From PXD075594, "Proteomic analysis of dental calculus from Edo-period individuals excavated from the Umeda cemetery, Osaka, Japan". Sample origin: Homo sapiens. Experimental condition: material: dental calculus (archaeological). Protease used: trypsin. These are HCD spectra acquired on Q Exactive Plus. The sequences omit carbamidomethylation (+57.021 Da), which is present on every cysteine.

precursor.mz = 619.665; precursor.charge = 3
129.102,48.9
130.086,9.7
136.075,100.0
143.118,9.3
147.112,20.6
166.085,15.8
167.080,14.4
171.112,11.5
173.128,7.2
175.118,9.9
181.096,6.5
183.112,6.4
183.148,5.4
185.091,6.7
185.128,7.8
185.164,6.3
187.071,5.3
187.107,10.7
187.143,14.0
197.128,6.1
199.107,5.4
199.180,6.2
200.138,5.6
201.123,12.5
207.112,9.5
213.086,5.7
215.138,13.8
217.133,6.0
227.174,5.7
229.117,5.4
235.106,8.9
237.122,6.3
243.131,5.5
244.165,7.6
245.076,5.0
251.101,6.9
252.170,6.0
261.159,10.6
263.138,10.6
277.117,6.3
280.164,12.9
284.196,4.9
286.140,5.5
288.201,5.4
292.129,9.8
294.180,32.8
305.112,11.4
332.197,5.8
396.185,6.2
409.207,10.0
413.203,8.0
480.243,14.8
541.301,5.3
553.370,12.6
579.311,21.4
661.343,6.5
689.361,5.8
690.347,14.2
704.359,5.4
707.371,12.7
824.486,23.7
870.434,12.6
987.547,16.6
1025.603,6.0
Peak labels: y1 = 147.112 | y2 = 294.180 | y3 = 409.207 | y4 = 480.243 | y5 = 579.311 | y6 = 707.371 | y7 = 870.434 | b2 = 171.112 | b3 = 284.196 | b8 = 824.486 | b9 = 987.547 | y1-H2O = 129.102 | y1-NH3 = 130.086 | y6-NH3 = 690.347 | a2 = 143.118 | internal-PS-H2O = 167.080 | internal-SI-CO = 173.128 | internal-SI-H2O = 183.112 | internal-PS = 185.091 | internal-AD = 187.071 | internal-SI = 201.123 | internal-IN(+0.98) = 229.117 | internal-VAD = 286.140 | internal-YQ = 292.129 | internal-PSIN(+0.98) = 413.203 | immonium Y = 136.075
Possible sequences:
* LGIKPSIN(+0.98)YYQVADFK (95%)
Calculated monoisotopic mass: 1855.9720 Da; Share of listed intensity explained: 60%; Bond coverage: 10 of 15; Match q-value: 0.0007; Measured neutral mass: 1855.973 Da; Residues whose order the peaks leave open: L1-G2, K4-N8